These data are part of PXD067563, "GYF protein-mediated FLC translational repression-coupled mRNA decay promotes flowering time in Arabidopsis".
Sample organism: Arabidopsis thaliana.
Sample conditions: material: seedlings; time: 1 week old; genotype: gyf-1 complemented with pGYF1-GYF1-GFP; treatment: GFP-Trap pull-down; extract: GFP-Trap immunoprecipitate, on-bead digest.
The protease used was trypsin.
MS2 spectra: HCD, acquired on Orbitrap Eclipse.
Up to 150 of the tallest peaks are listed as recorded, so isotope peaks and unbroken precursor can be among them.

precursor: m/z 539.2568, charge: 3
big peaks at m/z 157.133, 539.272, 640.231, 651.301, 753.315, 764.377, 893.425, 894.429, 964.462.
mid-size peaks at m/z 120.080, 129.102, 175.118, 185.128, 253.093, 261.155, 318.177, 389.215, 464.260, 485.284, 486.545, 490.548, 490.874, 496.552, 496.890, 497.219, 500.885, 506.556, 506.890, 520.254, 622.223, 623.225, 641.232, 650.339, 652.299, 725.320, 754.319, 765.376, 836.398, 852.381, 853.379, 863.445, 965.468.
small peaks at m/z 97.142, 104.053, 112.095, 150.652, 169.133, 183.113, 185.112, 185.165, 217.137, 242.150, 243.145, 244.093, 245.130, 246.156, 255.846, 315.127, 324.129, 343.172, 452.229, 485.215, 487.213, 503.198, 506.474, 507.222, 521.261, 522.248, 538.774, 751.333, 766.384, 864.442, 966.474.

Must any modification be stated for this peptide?
No, there is none to report.

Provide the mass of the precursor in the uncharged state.
Mass (neutral) 1614.749 Da, computed as (m/z − 1.00728) × 3.

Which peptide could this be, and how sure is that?
  DHADSNIVIMMAGNK	near certain

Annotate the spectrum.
{"104.053": "imm M", "129.102": "y1-H2O", "243.145": "y2-H2O", "253.093": "b2", "261.155": "y2", "318.177": "y3", "324.129": "b3", "389.215": "y4", "520.254": "y5", "521.261": "y5 M+1", "622.223": "b6-H2O", "623.225": "b6-H2O M+1", "640.231": "b6", "641.232": "b6 M+1", "651.301": "y6", "652.299": "y6 M+1", "725.320": "a7", "753.315": "b7", "754.319": "b7 M+1", "764.377": "y7", "765.376": "y7 M+1", "766.384": "y7 M+2", "852.381": "b8", "853.379": "b8 M+1", "863.445": "y8", "864.442": "y8 M+1"}
Probably co-isolated: LAGGEWFAAR (2+), giving y1 175.118, b2 185.128, b3 242.150, y2 246.156, y4 464.260, y5 650.339, y7 836.398, y8 893.425, y9 964.462